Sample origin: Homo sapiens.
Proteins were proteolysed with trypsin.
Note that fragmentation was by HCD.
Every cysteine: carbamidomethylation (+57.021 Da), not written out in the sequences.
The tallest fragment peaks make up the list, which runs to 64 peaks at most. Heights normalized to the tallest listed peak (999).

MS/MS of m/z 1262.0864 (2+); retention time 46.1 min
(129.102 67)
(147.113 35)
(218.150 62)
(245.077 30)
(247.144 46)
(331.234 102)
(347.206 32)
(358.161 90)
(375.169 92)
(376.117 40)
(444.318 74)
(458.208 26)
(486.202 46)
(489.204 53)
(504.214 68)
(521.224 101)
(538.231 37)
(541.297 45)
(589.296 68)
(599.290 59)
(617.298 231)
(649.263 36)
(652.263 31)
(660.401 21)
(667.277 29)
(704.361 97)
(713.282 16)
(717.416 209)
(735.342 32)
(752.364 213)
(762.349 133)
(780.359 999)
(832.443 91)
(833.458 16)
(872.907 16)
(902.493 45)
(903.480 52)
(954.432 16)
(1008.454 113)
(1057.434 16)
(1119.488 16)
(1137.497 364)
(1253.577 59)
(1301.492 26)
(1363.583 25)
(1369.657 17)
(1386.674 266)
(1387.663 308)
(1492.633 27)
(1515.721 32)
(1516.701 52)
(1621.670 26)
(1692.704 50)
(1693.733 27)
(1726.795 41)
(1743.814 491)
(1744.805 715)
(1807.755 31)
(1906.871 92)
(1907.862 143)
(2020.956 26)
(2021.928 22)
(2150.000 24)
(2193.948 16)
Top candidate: KMDELYPMEPEEEANGSEILAK 99%
Chemical formula: C108H171N25O40S2
Calculated mass: 2522.1557 Da
Matched intensity: 81%
Source protein: Proenkephalin-A (PENK, P01210)
Taxon: Homo sapiens
Stretches of unproven order: K1-D3, P7-M8, P10-E11, G16-E18
Fragment ions: 129.102 y(1)-H2O; 147.113 y(1); 218.150 y(2); 245.077 internal DE; 331.234 y(3); 358.161 internal DEL; 375.169 b(3); 376.117 internal MDE; 444.318 y(4); 486.202 b(4)-H2O; 489.204 internal MDEL; 504.214 b(4); 521.224 internal DELY; 599.290 b(5)-H2O; 617.298 b(5); 713.282 internal PMEPEE; 717.416 y(7); 752.364 a(6); 762.349 b(6)-H2O; 780.359 b(6); 902.493 y(9); 1008.454 b(8); 1119.488 b(9)-H2O; 1137.497 b(9); 1253.577 precursor-NH3++; 1363.583 b(11); 1369.657 y(13)-NH3; 1386.674 y(13); 1492.633 b(12); 1515.721 y(14); 1621.670 b(13); 1692.704 b(14); 1726.795 y(16)-NH3; 1743.814 y(16); 1744.805 y(16) isotope; 1906.871 y(17); 1907.862 y(17) isotope